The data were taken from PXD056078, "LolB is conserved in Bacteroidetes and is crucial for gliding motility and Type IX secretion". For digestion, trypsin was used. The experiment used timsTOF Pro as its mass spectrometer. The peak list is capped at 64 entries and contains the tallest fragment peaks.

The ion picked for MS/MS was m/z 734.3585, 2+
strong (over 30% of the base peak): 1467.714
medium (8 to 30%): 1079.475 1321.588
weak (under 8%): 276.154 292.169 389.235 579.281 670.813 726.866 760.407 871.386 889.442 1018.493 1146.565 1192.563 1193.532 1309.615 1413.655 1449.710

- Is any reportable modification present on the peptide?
  The answer is no.

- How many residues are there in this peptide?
  Its length is 12 residues.

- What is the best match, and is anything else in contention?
  SAYKEEYHALEK
Match confidence: very strong

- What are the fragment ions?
  276.154 → y(2)
389.235 → y(3)
579.281 → b(5)
760.407 → y(6)
871.386 → b(7)
889.442 → y(7)
1018.493 → y(8)
1079.475 → b(9)
1146.565 → y(9)
1192.563 → b(10)
1321.588 → b(11)
1467.714 → precursor

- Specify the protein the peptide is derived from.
  Transporter, SSS family (SAMN05444388_11019, A0A1M5SIZ8), residues 316 to 327.

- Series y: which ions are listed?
  y2, y3, y6, y7, y8 and y9.

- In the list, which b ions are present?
  b5, b7, b9, b10 and b11.

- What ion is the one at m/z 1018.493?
  The ion y(8) accounts for m/z 1018.493: the last 8 residues (EEYHALEK), charge 1+.